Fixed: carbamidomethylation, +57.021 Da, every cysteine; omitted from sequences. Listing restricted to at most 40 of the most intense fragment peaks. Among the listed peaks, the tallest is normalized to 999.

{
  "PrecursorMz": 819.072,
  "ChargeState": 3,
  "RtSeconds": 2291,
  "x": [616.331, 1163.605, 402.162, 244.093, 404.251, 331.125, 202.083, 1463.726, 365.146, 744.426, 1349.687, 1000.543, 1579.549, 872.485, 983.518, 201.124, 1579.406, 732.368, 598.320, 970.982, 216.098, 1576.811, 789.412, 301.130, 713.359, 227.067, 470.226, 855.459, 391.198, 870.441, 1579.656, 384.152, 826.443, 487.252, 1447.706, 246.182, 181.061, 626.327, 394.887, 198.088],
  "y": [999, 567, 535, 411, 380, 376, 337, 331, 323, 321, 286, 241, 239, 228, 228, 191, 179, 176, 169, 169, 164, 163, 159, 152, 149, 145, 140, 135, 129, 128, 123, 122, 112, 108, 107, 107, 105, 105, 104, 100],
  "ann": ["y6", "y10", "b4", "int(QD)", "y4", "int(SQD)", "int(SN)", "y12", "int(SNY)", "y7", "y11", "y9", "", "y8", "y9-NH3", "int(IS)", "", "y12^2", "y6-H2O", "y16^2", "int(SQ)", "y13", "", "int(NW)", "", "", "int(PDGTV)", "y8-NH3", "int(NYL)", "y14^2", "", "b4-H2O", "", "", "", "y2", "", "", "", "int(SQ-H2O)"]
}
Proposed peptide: ASQDISNYLNWYQQKPDGTVK
Probability: 0.99
Lower-ranked matches: none found
Modified residues: none; Theoretical neutral mass: 2454.1816 Da; Share of listed intensity explained: 82%; Backbone bonds with an ion: 13 of 20; Order not shown by the fragments: A1-D4, S6-N7, P16-D17, G18-T19, V20-K21

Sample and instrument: Origin (species): Homo sapiens. Digestion: trypsin. Instrument: Q Exactive HF, HCD.